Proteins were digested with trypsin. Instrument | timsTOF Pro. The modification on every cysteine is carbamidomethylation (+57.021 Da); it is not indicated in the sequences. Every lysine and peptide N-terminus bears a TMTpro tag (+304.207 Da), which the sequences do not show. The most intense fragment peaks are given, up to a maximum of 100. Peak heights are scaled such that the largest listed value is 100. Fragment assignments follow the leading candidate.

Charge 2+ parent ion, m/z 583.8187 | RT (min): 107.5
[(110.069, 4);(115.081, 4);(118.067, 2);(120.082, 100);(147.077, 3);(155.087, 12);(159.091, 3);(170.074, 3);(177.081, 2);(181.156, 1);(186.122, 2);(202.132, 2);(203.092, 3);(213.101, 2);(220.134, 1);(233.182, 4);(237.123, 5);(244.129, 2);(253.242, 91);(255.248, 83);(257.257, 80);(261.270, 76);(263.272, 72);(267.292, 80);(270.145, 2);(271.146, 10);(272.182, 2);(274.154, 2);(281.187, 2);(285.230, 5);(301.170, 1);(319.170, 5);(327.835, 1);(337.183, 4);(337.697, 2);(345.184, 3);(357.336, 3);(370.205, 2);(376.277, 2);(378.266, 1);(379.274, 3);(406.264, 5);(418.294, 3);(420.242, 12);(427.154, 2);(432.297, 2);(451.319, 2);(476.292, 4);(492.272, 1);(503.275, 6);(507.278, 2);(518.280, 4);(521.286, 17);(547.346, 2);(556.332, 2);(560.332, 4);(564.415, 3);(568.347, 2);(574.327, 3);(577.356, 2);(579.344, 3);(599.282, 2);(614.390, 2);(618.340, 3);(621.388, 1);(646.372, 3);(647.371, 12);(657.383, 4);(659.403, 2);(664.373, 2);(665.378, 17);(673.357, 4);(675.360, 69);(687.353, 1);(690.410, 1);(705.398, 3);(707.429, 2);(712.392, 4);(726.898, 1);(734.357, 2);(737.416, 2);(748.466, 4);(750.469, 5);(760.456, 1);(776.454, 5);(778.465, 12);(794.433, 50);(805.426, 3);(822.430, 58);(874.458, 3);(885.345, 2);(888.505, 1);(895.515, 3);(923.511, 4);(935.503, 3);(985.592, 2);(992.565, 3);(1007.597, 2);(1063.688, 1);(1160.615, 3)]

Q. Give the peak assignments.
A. 492.27 -> y4; 420.24 -> b1 +D; 521.29 -> b2 +T; 618.34 -> b3 +P; 675.36 -> b4 +G; 822.43 -> b5 +F; 935.50 -> b6 +I; 503.28 -> b2-18; 794.43 -> a5; 120.08 -> F immonium

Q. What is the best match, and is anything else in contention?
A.
1. DTPGFIVN (prob. 90%)

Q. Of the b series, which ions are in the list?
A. b1, b2, b3, b4, b5 and b6.

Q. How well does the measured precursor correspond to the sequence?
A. Theory gives m/z 583.8225; the error is then -6.5 ppm.

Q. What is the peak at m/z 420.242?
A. m/z 420.242 represents b1, namely the first residue (D), charge 1+.

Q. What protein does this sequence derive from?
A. Hydroxyacyl-coenzyme A dehydrogenase, mitochondrial (Hadh, A0A9J7F9H9), residues 213 to 220 (shared; other genes: 3).